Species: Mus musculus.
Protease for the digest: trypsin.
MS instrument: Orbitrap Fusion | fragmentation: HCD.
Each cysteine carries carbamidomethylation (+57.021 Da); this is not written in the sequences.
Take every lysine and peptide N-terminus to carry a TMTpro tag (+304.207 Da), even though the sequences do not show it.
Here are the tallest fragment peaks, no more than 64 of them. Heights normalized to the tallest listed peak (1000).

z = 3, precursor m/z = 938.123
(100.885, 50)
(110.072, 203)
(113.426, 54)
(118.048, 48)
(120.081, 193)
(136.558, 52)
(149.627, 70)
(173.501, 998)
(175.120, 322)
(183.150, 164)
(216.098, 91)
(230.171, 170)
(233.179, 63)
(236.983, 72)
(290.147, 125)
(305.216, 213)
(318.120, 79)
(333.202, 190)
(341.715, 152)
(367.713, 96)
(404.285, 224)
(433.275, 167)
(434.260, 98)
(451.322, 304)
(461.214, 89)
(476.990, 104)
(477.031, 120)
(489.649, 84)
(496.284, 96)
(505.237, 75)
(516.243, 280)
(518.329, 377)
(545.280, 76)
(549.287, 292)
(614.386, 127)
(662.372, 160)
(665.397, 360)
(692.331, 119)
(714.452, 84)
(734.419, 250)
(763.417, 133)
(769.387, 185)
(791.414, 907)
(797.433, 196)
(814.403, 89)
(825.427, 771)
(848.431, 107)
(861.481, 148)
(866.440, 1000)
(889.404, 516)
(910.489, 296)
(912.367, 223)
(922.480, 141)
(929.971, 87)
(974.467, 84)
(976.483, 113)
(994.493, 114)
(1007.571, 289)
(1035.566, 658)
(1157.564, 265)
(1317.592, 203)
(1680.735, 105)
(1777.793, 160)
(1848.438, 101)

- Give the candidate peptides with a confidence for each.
  VNFCPLPPEHCYQPPGVPEDR
Match confidence: 99%

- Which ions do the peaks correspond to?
  175.120 = y1+; 290.147 = y2+; 516.243 = y4+; 769.387 = y7+; 866.440 = y8+; 994.493 = y9+; 1157.564 = y10+; 1317.592 = y11+; 1680.735 = y14+; 1777.793 = y15+; 889.404 = y15++; 404.285 = b1+; 518.329 = b2+; 665.397 = b3+; 825.427 = b4+; 922.480 = b5+; 1035.566 = b6+; 848.431 = y8-H2O+; 976.483 = y9-H2O+; 797.433 = a4+; 1007.571 = a6+; 461.214 = int(PPEH); 110.072 = H immonium; 120.081 = F immonium; 305.216 = cleaved tag

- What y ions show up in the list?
  y1, y2, y4, y7, y8, y9, y10, y11, y14 and y15.

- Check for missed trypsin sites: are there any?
  No.